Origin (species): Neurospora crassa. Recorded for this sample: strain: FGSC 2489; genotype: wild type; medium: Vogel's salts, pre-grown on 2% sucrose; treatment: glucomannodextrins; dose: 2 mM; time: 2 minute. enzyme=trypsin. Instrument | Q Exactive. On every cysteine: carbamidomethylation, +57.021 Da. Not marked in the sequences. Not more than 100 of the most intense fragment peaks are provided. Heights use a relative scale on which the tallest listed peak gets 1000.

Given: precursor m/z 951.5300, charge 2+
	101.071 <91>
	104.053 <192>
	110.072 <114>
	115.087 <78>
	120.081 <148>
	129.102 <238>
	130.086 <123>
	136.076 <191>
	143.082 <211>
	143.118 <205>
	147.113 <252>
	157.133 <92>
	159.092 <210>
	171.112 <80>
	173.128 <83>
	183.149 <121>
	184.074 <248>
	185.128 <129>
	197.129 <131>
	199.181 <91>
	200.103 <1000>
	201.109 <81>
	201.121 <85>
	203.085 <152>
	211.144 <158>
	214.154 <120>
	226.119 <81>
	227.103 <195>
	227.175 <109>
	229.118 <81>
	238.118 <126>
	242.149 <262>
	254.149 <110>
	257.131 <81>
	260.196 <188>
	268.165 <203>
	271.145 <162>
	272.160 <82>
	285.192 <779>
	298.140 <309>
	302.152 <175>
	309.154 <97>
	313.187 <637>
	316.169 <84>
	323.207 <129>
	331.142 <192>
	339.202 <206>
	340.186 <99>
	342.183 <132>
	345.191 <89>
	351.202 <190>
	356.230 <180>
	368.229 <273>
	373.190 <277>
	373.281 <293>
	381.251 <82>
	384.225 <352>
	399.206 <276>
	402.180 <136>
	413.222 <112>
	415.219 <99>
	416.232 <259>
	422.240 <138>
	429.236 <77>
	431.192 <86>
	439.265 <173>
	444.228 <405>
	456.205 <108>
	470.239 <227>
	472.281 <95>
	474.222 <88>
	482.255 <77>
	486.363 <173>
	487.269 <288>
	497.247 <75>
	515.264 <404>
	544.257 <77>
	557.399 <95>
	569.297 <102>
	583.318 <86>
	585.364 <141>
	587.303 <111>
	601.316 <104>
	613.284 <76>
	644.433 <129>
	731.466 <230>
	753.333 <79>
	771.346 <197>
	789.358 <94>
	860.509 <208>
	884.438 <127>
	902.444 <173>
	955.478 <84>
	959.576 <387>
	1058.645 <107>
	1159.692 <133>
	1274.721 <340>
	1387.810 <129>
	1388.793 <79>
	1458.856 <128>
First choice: AAGLMAIDTVVESSAILIK 0.99
Chemical formula: C84H148N20O27S; Theoretical neutral mass: 1901.0544 Da; Explained intensity: 48%; Backbone bonds with an ion: 17 of 18; Taxon: Neurospora crassa; Residues whose order the peaks leave open: none
Fragment assignments: 104.05: M immonium, 115.09: a2, 129.10: y1-H2O, 130.09: y1-NH3, 143.08: b2, 147.11: y1, 200.10: b3, 242.15: int. AGL, 254.15: int. SAI-H2O, 260.20: y2, 272.16: int. SAI, 285.19: a4, 302.15: int. GLM, 313.19: b4, 316.17: int. LMA, 373.19: int. AGLM, 373.28: y3, 415.22: int. DTVV, 416.23: a5, 429.24: int. IDTV, 444.23: b5, 486.36: y4, 487.27: a6, 515.26: b6, 557.40: y5, 644.43: y6, 731.47: y7, 860.51: y8, 959.58: y9, 1058.65: y10, 1159.69: y11, 1274.72: y12, 1387.81: y13